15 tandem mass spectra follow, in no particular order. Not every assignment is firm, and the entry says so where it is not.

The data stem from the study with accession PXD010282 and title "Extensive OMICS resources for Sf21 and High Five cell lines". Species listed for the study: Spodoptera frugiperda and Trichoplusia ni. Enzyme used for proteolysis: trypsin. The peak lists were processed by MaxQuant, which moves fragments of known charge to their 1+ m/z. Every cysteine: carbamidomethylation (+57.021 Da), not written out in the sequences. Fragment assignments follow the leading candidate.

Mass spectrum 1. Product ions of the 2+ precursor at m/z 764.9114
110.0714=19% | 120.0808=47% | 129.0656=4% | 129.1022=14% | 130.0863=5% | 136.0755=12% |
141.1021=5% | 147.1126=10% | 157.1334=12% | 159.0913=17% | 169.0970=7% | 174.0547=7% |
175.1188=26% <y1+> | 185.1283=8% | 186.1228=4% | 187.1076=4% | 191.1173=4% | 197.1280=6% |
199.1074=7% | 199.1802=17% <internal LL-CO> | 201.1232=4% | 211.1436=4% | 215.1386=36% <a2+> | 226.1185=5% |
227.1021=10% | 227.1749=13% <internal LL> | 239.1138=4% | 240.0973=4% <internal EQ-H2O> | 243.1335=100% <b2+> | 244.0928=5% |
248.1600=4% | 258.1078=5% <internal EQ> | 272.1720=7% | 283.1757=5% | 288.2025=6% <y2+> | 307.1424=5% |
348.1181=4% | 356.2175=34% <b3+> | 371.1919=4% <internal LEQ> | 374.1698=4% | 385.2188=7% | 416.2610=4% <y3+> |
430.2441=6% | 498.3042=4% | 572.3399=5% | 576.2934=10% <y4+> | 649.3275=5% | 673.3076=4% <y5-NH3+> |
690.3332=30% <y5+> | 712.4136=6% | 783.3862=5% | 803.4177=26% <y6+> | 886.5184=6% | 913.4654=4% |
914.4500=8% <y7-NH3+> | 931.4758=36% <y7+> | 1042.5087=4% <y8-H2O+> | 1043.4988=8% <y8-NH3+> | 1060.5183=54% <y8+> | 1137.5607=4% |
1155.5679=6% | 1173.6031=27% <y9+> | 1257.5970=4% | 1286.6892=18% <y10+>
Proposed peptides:
* IELLEQLNCQIR (confident, 99%)
Formula: C65H113N19O21S
Precursor mass error: +0.2 ppm
Explained intensity: 60%
Measured neutral mass: 1527.808 Da

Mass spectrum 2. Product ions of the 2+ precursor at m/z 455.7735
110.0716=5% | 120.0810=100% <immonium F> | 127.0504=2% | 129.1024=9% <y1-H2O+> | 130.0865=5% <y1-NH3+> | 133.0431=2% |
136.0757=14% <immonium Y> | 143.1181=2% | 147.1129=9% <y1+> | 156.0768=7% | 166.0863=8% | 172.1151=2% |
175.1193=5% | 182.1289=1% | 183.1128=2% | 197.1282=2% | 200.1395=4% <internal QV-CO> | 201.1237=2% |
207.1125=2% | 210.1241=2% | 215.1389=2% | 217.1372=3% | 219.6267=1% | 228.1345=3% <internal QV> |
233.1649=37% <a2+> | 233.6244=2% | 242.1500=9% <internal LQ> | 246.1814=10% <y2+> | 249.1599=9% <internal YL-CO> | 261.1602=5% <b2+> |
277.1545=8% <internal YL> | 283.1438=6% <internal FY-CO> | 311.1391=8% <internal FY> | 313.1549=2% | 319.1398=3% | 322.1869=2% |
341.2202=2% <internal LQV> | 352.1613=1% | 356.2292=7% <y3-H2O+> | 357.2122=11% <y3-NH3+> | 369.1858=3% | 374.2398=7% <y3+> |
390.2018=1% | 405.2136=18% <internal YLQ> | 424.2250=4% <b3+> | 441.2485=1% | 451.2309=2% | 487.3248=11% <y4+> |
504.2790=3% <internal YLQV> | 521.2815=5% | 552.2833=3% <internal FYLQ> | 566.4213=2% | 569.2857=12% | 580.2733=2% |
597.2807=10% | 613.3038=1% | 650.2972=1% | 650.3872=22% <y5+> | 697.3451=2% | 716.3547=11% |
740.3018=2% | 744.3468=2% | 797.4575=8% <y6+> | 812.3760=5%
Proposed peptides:
* LFYLQVK (probable, 85%)
* IFYIQVK (unlikely, 5%)
Formula: C46H71N9O10
Precursor mass error: +0.1 ppm
Explained intensity: 73%
Measured neutral mass: 909.532 Da

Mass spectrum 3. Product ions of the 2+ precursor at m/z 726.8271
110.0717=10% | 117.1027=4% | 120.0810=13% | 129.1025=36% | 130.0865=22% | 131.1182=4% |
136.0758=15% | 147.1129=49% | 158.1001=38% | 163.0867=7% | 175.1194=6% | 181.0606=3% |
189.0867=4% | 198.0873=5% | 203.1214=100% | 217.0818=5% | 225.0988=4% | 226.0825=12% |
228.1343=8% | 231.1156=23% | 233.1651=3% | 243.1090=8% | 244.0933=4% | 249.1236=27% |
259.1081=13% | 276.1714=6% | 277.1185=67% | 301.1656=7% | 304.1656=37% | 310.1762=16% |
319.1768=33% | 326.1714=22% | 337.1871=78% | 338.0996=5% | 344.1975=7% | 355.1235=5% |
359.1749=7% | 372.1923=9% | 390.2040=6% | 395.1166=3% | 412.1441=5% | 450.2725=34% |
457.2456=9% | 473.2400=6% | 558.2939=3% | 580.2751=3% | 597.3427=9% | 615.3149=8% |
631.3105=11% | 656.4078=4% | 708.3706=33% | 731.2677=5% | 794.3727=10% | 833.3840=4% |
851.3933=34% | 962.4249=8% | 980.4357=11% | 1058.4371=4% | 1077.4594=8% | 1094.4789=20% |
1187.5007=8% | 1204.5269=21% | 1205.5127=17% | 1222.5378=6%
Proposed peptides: unassigned
Measured neutral mass: 1451.640 Da

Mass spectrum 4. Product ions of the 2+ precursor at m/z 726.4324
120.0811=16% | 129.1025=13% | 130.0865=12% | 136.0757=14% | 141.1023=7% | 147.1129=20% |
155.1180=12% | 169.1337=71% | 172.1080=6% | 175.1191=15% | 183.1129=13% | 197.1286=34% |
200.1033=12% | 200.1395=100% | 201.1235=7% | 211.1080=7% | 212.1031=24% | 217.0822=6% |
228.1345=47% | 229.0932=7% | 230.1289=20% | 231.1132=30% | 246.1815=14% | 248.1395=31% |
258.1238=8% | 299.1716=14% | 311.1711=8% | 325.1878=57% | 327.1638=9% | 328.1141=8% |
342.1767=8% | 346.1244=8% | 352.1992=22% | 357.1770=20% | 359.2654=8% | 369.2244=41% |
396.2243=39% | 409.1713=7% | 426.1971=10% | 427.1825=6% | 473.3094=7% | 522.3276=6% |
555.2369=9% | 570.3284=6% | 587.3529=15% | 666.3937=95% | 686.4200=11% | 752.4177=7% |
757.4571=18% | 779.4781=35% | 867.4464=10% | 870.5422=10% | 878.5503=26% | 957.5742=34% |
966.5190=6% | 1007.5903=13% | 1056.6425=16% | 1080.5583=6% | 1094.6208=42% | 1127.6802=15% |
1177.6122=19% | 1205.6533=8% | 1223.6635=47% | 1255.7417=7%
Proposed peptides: none found
Measured neutral mass: 1450.850 Da

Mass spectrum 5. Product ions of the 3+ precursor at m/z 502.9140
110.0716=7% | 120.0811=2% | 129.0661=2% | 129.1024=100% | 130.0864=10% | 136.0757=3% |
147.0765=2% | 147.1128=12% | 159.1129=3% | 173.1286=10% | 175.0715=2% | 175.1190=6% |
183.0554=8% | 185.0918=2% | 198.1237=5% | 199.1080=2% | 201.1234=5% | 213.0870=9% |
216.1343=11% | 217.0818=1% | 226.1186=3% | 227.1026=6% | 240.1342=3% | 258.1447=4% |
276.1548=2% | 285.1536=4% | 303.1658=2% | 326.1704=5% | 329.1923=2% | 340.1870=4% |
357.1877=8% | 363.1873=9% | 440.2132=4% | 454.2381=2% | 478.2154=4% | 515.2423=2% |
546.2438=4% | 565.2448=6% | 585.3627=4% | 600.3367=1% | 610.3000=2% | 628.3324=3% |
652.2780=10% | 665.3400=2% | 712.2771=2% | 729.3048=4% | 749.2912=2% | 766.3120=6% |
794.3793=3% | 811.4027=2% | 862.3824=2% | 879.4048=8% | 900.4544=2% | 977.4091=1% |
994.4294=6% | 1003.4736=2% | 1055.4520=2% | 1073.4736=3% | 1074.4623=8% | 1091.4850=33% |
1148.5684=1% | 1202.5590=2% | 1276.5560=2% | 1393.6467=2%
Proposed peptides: unknown
Measured neutral mass: 1505.720 Da

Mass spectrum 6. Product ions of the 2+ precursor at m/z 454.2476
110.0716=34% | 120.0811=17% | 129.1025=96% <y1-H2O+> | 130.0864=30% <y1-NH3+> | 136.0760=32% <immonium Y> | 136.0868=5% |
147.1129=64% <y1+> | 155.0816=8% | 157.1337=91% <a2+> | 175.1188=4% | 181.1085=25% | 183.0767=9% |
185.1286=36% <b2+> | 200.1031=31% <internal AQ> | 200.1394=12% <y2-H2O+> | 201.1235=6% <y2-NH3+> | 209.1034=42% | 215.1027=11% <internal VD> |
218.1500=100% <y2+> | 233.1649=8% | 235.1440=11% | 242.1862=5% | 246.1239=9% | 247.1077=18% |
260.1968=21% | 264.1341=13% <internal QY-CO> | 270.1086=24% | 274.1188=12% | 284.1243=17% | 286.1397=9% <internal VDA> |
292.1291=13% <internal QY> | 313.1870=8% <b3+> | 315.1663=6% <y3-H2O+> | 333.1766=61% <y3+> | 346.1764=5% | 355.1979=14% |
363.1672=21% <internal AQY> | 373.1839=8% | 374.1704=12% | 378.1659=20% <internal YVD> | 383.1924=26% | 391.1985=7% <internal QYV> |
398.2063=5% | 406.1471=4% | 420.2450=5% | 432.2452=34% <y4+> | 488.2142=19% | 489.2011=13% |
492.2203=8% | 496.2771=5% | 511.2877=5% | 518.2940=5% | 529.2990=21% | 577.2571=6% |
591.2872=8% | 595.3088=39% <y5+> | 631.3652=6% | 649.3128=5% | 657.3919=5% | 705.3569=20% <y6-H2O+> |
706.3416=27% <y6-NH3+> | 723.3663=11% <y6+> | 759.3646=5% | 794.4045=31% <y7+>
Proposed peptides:
* LAQYVDAK (confident, 99%)
Formula: C41H66N10O13
Precursor mass error: -0.5 ppm
Explained intensity: 64%
Measured neutral mass: 906.481 Da

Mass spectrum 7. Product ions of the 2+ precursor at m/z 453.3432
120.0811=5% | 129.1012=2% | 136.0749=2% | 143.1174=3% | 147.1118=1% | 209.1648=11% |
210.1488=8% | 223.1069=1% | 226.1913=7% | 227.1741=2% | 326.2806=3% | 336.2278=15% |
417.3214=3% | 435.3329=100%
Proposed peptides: none found
Measured neutral mass: 904.672 Da

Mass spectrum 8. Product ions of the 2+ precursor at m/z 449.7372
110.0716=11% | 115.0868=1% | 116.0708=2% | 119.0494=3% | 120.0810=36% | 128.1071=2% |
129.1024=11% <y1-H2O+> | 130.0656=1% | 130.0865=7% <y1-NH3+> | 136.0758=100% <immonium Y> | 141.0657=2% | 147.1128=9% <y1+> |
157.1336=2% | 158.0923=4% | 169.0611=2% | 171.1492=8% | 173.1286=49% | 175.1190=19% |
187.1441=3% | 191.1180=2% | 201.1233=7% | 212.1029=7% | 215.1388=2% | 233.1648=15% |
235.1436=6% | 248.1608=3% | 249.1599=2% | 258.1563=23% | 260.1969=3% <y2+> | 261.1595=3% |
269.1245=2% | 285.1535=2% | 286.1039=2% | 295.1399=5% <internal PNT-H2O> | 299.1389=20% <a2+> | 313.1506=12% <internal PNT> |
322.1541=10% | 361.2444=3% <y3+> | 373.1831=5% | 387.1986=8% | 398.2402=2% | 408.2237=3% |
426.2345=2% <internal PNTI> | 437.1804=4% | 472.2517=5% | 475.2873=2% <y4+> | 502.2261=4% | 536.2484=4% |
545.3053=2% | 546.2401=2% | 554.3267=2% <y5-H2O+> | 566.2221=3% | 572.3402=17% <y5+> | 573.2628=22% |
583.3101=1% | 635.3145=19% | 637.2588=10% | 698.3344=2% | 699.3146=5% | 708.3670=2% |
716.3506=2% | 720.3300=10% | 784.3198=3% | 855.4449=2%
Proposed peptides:
* YYPNTIK (probable, 85%)
* another sequence or form (unlikely, 15%)
Formula: C43H63N9O12
Precursor mass error: +0.3 ppm
Explained intensity: 36%
Measured neutral mass: 897.460 Da

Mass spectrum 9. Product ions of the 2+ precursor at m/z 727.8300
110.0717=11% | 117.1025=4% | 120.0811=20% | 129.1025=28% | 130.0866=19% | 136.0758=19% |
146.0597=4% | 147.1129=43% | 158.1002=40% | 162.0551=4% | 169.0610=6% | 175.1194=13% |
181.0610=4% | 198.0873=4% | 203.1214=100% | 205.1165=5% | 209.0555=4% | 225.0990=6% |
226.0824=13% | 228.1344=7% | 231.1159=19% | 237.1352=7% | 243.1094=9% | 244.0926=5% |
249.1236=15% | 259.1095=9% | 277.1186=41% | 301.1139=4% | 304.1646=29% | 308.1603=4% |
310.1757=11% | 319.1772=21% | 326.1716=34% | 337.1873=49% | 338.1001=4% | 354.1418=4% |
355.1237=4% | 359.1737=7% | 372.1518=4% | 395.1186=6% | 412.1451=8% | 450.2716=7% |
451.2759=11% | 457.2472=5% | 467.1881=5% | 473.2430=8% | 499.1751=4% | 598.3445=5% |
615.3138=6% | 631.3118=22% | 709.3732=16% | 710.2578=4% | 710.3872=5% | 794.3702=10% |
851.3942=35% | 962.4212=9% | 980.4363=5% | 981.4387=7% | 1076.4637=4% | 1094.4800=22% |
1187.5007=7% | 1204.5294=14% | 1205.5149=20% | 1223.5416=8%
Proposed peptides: no reliable match
Measured neutral mass: 1453.645 Da

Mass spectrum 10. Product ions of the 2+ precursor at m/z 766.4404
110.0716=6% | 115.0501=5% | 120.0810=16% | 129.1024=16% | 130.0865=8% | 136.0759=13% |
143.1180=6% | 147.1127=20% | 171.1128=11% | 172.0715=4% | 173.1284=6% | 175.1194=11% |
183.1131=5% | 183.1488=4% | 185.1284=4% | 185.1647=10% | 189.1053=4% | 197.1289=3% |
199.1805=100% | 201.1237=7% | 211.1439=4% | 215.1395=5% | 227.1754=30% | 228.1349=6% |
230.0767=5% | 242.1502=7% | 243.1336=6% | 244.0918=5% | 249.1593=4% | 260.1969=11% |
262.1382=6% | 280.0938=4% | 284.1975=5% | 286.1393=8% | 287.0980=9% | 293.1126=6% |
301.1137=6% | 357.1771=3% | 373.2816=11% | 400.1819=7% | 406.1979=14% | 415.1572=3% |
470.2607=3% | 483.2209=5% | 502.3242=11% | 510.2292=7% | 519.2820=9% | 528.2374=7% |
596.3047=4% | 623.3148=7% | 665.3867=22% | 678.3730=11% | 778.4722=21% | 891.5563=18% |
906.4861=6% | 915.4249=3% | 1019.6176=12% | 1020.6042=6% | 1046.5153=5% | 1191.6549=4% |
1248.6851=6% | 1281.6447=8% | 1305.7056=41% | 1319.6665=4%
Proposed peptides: no confident match
Measured neutral mass: 1530.866 Da

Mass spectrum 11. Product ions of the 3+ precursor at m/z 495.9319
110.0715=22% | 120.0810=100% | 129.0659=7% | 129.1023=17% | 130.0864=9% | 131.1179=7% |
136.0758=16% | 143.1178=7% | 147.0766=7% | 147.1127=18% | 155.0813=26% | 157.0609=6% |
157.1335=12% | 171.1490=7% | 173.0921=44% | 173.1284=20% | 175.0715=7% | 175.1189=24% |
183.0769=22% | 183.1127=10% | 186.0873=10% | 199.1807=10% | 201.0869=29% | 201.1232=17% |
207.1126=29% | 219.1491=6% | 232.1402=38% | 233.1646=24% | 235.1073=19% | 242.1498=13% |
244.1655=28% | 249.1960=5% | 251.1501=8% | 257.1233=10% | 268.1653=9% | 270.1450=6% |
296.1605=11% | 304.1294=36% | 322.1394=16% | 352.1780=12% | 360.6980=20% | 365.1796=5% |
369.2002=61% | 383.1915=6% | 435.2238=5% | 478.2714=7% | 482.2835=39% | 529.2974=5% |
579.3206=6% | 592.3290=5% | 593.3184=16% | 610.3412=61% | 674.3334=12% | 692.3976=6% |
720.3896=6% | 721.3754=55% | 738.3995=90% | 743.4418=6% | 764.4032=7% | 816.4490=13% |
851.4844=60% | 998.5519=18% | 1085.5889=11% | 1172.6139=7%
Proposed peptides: no reliable match
Measured neutral mass: 1484.774 Da

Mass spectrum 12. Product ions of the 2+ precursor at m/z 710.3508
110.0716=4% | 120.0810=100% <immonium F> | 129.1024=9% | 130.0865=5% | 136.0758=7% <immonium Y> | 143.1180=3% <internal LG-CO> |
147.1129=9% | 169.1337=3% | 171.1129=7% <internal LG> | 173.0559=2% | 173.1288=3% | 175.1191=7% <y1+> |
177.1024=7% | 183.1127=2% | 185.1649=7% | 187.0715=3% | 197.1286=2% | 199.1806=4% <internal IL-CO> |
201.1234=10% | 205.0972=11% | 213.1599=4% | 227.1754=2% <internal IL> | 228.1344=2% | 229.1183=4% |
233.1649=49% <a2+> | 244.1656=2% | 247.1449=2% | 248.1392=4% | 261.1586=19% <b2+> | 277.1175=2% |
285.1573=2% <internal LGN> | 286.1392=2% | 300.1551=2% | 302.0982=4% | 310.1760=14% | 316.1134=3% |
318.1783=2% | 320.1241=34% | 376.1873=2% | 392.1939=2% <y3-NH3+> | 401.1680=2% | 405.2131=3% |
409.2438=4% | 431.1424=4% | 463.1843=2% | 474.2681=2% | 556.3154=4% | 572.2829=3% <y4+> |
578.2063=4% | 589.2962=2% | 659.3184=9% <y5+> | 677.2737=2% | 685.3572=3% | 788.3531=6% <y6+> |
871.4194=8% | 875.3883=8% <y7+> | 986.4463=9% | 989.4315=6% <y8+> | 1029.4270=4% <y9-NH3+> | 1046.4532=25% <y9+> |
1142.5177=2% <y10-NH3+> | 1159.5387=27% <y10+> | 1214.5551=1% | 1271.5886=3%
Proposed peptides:
* FILGNSESYFSR (confident, 99%)
Formula: C65H94N16O20
Precursor mass error: +2.8 ppm
Explained intensity: 58%
Measured neutral mass: 1418.687 Da

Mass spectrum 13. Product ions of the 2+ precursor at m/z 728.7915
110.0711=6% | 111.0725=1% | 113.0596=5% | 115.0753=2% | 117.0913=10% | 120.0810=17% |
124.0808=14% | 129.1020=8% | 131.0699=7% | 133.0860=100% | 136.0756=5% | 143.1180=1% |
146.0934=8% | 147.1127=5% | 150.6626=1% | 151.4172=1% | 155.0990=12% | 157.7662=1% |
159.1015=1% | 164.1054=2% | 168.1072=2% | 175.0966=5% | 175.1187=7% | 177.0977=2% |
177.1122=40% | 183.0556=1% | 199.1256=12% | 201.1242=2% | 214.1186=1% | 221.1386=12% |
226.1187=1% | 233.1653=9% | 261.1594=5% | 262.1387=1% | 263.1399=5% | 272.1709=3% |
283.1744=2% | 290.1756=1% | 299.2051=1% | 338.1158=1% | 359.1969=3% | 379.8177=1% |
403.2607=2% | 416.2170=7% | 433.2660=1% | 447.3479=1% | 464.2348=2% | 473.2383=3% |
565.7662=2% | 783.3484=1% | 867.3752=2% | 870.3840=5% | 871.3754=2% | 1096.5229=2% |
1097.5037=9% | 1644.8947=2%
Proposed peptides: none found
Measured neutral mass: 1455.568 Da

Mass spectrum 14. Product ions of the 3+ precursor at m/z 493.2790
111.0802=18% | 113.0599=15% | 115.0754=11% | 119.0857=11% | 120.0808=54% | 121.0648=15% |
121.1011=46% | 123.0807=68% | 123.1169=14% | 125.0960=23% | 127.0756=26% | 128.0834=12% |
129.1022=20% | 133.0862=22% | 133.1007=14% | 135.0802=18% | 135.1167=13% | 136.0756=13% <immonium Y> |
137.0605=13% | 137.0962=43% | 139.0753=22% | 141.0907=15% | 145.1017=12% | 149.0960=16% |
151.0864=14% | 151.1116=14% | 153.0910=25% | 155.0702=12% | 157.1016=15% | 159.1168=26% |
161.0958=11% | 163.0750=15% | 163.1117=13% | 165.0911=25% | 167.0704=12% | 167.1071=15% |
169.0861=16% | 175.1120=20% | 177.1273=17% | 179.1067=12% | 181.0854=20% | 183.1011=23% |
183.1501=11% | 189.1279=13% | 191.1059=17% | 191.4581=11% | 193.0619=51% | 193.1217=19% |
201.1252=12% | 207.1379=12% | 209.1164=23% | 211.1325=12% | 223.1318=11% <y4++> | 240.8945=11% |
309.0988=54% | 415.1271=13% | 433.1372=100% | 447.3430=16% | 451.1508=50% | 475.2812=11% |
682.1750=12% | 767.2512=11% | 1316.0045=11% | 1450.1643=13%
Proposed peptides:
* KSTLMVYPINVGR (possible, 55%)
* another sequence or form (possible, 45%)
Measured neutral mass: 1476.815 Da

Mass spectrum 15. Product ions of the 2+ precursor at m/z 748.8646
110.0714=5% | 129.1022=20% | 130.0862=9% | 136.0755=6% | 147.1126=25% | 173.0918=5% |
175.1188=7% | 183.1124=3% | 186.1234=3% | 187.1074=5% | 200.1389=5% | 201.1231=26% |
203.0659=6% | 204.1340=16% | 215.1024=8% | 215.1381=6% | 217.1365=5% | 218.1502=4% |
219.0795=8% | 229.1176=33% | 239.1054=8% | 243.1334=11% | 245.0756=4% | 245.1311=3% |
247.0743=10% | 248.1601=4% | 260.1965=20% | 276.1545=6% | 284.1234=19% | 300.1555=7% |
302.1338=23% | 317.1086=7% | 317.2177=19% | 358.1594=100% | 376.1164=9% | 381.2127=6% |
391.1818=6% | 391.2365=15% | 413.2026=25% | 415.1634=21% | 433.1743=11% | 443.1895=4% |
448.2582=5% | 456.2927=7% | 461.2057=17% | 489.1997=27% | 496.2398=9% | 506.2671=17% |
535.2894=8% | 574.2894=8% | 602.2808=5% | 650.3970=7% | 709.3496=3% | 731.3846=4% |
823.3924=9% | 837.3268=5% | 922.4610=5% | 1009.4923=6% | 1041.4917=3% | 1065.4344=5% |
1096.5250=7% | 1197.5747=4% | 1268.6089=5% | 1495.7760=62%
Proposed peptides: unknown
Measured neutral mass: 1495.715 Da